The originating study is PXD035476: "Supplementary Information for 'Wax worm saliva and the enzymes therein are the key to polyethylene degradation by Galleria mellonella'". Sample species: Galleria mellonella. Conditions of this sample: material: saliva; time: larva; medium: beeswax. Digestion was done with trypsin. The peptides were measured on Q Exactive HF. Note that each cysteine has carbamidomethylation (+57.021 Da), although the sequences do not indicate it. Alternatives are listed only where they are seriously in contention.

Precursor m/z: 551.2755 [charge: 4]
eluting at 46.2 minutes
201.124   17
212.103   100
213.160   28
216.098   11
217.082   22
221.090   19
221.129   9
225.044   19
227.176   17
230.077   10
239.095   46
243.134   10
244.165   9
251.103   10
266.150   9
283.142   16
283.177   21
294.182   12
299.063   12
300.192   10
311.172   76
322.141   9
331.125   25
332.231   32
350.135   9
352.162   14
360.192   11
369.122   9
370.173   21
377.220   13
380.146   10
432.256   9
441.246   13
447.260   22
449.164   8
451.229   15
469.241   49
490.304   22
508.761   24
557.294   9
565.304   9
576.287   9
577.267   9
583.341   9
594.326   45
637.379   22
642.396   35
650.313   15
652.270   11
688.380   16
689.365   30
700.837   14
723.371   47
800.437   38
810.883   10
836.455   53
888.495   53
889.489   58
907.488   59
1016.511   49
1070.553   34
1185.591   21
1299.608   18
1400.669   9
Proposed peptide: SAPNVIGYTNDYALEFDGKK
Assignment confidence: high
Elemental formula: C99H148N24O33 | Theoretical neutral mass: 2201.0641 Da | Error: +4.0 ppm | Intensity explained: 47% | Backbone bonds with an ion: 13 of 19
Assignments:
201.124   17 = ?
212.103   100 = ?
213.160   28 = ?
216.098   11 = ?
217.082   22 = ?
221.090   19 = ?
221.129   9 = ?
225.044   19 = ?
227.176   17 = ?
230.077   10 = ?
239.095   46 = ?
243.134   10 = ?
244.165   9 = ?
251.103   10 = ?
266.150   9 = ?
283.142   16 = int(APN)
283.177   21 = ?
294.182   12 = ?
299.063   12 = ?
300.192   10 = ?
311.172   76 = int(PNV)
322.141   9 = int(GYT)
331.125   25 = int(TND)
332.231   32 = y3
350.135   9 = int(DYA)
352.162   14 = b4-H2O
360.192   11 = ?
369.122   9 = ?
370.173   21 = b4
377.220   13 = ?
380.146   10 = ?
432.256   9 = ?
441.246   13 = a5
447.260   22 = y4
449.164   8 = int(EFDG)
451.229   15 = b5-H2O
469.241   49 = b5
490.304   22 = ?
508.761   24 = ?
557.294   9 = ?
565.304   9 = b6-NH3
576.287   9 = ?
577.267   9 = ?
583.341   9 = ?
594.326   45 = y5
637.379   22 = ?
642.396   35 = ?
650.313   15 = y11^2
652.270   11 = ?
688.380   16 = ?
689.365   30 = ?
700.837   14 = y12^2
723.371   47 = y6
800.437   38 = ?
810.883   10 = y14^2
836.455   53 = y7
888.495   53 = ?
889.489   58 = y8-H2O
907.488   59 = y8
1016.511   49 = ?
1070.553   34 = y9
1185.591   21 = y10
1299.608   18 = y11
1400.669   9 = y12